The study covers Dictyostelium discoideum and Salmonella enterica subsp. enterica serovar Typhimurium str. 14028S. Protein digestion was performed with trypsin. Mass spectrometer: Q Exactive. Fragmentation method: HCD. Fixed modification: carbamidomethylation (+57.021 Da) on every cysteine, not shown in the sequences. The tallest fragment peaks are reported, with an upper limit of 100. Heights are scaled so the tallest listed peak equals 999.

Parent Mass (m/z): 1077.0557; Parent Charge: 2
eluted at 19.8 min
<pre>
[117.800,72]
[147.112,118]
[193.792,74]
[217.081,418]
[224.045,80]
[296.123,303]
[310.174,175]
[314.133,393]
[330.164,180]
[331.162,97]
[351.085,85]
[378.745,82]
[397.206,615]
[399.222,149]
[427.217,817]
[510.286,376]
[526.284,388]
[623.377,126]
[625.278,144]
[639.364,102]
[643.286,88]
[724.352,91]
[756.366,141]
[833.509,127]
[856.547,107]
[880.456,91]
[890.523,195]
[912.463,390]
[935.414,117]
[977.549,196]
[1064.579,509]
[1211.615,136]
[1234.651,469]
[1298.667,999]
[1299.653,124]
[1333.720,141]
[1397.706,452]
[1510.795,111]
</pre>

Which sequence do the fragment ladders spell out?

The precursor ion at m/z 1077.0557 carries charge 2+, so its neutral mass is 2152.097 Da.

Starting from water plus a proton (19.018), the y series reads from the C-terminus:
y1 147.112: +128.094 = K
y2 310.174: +163.062 = Y
y3 397.206: +87.032 = S
y4 510.286: +113.080 = L/I
y5 623.377: +113.091 = L/I
y7 833.509: +210.132 = a gap that could be L/I + P
y8 890.523: +57.014 = G
y9 977.549: +87.026 = S
y10 1064.579: +87.030 = S
y11 1211.615: +147.036 = M(+15.99)
y? 1397.706: +186.091 = a gap that could be W, or S + V
y? 1510.795: +113.089 = L/I
Going from the last y ion to the whole peptide (MH+): 642.31 = residues left unassigned

b ladder from the N-terminus, baseline proton = 1.007:
b2 217.081: +216.074 = a gap that could be D + T, or E + S
b3 330.164: +113.083 = L/I
b4 427.217: +97.053 = P
b6 643.286: +216.069 = a gap that could be D + T, or E + S
b7 756.366: +113.080 = L/I

The steps fix [216.074]LP[216.069]L[186.091]M(ox)SSG[210.132]LLSYK, where a mass stands for residues that they leave open. L stands for leucine or isoleucine, which have the same mass.

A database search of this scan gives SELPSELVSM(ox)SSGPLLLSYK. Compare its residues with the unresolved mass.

Gap 216.074 -> SE (216.075)
Gap 216.069 -> SE (216.075)
Gap 186.091 -> VS (186.100)
Gap 210.132 -> PL (210.137)
The whole peptide comes to 2152.097 Da, against 2152.097 measured.

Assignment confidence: very strong, 99%
Fragment assignments:
y1+ 147.112
b2+ 217.081
internal-PSE-H2O 296.123
y2+ 310.174
internal-PSE 314.133
b3+ 330.164
y3+ 397.206
a4+ 399.222
b4+ 427.217
y4+ 510.286
internal-PSELV 526.284
y5+ 623.377
b6-H2O+ 625.278
b6+ 643.286
b7+ 756.366
y7+ 833.509
y8+ 890.523
y17++ 912.463
y9+ 977.549
y10+ 1064.579
y11+ 1211.615
y12-CH4SO+ 1234.651
y12+ 1298.667
y13-CH4SO+ 1333.720
y13+ 1397.706
y14+ 1510.795